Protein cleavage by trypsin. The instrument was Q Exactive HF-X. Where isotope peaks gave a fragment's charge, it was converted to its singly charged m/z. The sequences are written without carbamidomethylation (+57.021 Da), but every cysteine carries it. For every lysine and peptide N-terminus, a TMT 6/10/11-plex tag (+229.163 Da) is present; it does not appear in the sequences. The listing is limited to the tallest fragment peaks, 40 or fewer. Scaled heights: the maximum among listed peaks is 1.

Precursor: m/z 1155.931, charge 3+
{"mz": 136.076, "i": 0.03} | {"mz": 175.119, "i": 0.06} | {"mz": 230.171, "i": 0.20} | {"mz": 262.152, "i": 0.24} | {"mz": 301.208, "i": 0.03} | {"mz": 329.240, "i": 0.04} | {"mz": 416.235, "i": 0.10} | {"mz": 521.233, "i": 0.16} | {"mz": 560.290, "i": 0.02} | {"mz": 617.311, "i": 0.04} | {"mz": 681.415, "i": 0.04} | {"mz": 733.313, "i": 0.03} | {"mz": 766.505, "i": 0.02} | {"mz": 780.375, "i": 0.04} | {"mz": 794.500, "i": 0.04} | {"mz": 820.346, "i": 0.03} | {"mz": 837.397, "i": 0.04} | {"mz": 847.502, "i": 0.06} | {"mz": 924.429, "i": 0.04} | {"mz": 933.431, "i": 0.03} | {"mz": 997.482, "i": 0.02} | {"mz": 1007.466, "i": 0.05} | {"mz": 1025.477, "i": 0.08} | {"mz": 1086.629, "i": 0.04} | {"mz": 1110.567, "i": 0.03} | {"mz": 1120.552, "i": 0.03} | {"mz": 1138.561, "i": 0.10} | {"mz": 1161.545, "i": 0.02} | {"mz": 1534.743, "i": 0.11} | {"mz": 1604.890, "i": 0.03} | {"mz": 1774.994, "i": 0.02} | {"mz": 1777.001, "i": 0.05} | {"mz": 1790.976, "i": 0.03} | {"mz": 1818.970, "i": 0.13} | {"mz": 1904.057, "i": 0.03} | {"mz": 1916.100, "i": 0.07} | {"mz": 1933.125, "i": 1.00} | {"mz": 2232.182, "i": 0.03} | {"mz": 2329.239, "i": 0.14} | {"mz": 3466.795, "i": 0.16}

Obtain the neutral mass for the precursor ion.
Using (m/z − 1.00728) × 3, the mass is 3464.771 Da.

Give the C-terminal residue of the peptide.
That is arginine (R).

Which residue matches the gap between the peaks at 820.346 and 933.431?
Gap of 113.085 observed, consistent with residue mass 113.084 for leucine or isoleucine (L/I).

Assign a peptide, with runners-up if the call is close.
ADGSGYGSTLPPEKLPYLVELSPDGSDSR
Confidence in the match: 0.99

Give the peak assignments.
immonium Y 136.076 | y1 175.119 | whole tag 230.171 | y2 262.152 | b1 301.208 | b2 416.235 | y5 521.233 | b4 560.290 | b5 617.311 | internal PPEK 681.415 | y7 733.313 | b6 780.375 | internal PPEKL 794.500 | y8 820.346 | b7 837.397 | b8 924.429 | y9 933.431 | a9 997.482 | b9-H2O 1007.466 | b9 1025.477 | a10 1110.567 | b10-H2O 1120.552 | b10 1138.561 | y11 1161.545 | y14 1534.743 | a14 1790.976 | b14 1818.970

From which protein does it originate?
Isoform 1 of Afadin (AFDN, P55196-2), residues 369 to 397; it is shared, with other genes numbering 2.

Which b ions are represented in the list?
b1, b2, b4, b5, b6, b7, b8, b9, b10 and b14.